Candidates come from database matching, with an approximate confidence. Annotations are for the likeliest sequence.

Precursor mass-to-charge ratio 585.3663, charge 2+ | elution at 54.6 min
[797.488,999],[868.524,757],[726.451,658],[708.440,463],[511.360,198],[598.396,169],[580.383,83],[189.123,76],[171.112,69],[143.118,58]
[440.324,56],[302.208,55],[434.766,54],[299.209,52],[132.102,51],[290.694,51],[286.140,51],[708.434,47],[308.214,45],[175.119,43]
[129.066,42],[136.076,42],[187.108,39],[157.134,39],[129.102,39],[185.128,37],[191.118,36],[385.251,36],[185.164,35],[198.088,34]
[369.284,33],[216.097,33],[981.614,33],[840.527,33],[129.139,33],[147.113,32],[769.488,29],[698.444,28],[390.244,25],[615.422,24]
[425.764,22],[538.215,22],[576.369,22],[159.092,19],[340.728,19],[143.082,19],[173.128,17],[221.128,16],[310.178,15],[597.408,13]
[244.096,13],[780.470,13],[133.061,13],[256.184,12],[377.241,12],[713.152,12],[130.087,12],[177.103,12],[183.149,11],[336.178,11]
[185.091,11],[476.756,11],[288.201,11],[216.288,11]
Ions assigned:
* 132.102 = y1 +L
* 189.123 = y2 +G
* 302.208 = y3 +L
* 369.284 = b3 +K(me2)LV
* 440.324 = b4 +A
* 511.360 = b5 +A
* 598.396 = b6 +S
* 726.451 = b7 +Q
* 797.488 = b8 +A
* 868.524 = b9 +A
* 434.766 = b9^2
* 981.614 = b10 +L
* 171.112 = y2-H2O
* 580.383 = b6-H2O
* 290.694 = b6-H2O^2
* 708.440 = b7-H2O
* 390.244 = b8-H2O^2
* 425.764 = b9-H2O^2
* 129.139 = a1
* 769.488 = a8
* 840.527 = a9
* 143.082 = int. AA
* 157.134 = int. AL-CO
* 185.128 = int. AL
* 198.088 = int. SQ-H2O
* 216.097 = int. SQ
Possible identities:
  K(me2)LVAASQAALGL, probability 80%
  (me2)-KLVAASQAALGL, probability 10%
Positional isomers that this scan does not fully resolve.

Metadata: Derived from Homo sapiens. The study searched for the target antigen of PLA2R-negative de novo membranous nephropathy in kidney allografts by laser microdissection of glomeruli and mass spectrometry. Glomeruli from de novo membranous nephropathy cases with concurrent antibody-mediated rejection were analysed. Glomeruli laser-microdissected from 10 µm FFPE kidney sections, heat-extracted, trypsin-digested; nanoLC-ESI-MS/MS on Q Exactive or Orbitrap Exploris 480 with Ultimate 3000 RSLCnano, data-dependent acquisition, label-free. Peptides were produced with trypsin as the protease.